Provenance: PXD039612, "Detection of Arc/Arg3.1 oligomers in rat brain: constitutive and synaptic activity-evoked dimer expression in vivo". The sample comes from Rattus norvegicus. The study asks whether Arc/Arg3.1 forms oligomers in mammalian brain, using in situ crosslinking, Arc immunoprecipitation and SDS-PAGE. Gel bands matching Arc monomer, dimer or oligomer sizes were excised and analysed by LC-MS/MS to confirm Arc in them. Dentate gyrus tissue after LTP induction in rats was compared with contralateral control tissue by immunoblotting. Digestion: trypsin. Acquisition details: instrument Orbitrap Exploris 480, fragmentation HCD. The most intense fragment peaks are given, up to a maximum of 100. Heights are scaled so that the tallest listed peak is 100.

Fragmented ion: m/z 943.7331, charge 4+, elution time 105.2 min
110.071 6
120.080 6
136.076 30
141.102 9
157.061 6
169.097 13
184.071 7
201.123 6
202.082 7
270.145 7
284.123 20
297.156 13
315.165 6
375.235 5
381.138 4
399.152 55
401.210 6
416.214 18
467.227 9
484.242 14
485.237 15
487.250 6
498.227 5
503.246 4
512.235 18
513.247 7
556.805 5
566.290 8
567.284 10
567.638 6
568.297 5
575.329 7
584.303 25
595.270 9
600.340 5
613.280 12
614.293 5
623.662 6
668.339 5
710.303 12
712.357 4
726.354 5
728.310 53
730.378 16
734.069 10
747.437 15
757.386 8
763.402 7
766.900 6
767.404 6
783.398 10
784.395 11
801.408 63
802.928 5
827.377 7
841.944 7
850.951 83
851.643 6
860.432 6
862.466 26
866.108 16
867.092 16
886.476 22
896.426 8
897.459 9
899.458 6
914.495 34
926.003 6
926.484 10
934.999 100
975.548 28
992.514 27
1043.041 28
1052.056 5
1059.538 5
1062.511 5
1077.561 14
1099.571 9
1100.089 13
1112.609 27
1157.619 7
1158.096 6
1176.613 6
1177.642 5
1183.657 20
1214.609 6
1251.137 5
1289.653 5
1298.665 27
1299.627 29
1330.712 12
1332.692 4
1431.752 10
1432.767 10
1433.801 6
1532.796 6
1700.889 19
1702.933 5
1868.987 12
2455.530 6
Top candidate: (cam)-GSITSVQAIYVPADDLTDPAPATTFAHLDATTVLSR (60%)
Neutral mass: 3770.903 Da
Marked peaks: 934.999 y18²⁺, 850.951 y16²⁺, 801.408 b8, 399.152 int. PADD, 914.495 b9, 136.076 Imm-Y, 975.548 y9, 1043.041 y20²⁺, 1298.665 y25²⁺, 992.514 y19²⁺, 1112.609 y10, 862.466 y8, 584.303 b6-H2O, 886.476 y17²⁺, 284.123 int. PAD, 1183.657 y11, 1700.889 y16, 512.235 int. PADDL, 416.214 b4, 730.378 b7, 866.108 y25³⁺, 485.237 b5-H2O, 747.437 y7, 1077.561 b10, 169.097 int. PA, 297.156 b3-H2O, 1330.712 y12, 613.280 int. PADDLT, 1868.987 y18, 784.395 b8-NH3, 1432.767 y13+i, 783.398 b8-H2O, 926.484 y18-NH3²⁺, 1431.752 y13, 141.102 int. PA-CO, 897.459 b9-NH3, 1099.571 y21²⁺, 841.944 y16-H2O²⁺, 202.082 b2, 184.071 b2-H2O, 270.145 int. PAT, 315.165 b3, 201.123 int. SI, 1214.609 y23²⁺, 567.638 y16³⁺, 767.404 y14²⁺+i, 120.080 Imm-F, 110.071 Imm-H, 1532.796 y14, 766.900 y14²⁺, 1176.613 b11, 623.662 y18³⁺, 926.003 y18-H2O²⁺, 1289.653 y25-H2O²⁺, 1059.538 b10-H2O, 375.235 y3, 556.805 y10²⁺, 503.246 b5, 712.357 b7-H2O